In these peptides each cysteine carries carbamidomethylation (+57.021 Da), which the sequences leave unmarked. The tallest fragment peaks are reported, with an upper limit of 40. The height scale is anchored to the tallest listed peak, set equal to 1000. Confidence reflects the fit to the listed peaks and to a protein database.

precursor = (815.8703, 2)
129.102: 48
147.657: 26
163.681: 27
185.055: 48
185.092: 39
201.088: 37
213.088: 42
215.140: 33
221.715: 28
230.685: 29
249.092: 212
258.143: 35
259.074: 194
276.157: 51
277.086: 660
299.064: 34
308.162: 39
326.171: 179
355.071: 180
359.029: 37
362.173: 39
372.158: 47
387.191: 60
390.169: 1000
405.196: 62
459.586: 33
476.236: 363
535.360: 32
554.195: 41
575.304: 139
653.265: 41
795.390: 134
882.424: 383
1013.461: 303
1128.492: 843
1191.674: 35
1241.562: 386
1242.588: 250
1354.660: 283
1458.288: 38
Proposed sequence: M[+15.9949]ELIDMSGYVAEEK
Estimated probability: 99%
Modifications: oxidation on M1 | Elemental formula: C69H111N15O26S2 | Calculated mass: 1629.7266 Da | Explained intensity: 85% | Backbone bonds with an ion: 10 of 13 | Measured neutral mass: 1629.726 Da | Residues whose order the peaks leave open: M1-E2, G8-Y9, E13-K14
Matched peaks: 276.157 = y(2) +EK; 405.196 = y(3) +E; 476.236 = y(4) +A; 575.304 = y(5) +V; 795.390 = y(7) +GY; 882.424 = y(8) +S; 1013.461 = y(9) +M; 1128.492 = y(10) +D; 1241.562 = y(11) +I; 1354.660 = y(12) +L; 277.086 = b(2) +M[+15.9949]E; 390.169 = b(3) +L; 129.102 = y(1)-H2O; 258.143 = y(2)-H2O; 387.191 = y(3)-H2O; 213.088 = b(2)-CH4SO; 259.074 = b(2)-H2O; 326.171 = b(3)-CH4SO; 372.158 = b(3)-H2O; 249.092 = a(2); 362.173 = a(3); 201.088 = internal AE

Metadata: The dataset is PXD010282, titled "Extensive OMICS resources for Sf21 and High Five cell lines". Species in the dataset: Spodoptera frugiperda and Trichoplusia ni. The sample: strain: High Five; material: cells; extract: tryptic peptides, high pH reversed-phase prefractionated; method: MaxQuant Andromeda peak list, HCD FTMS. Proteolytic enzyme: trypsin. Where isotope peaks gave a fragment's charge, it was converted to its singly charged m/z.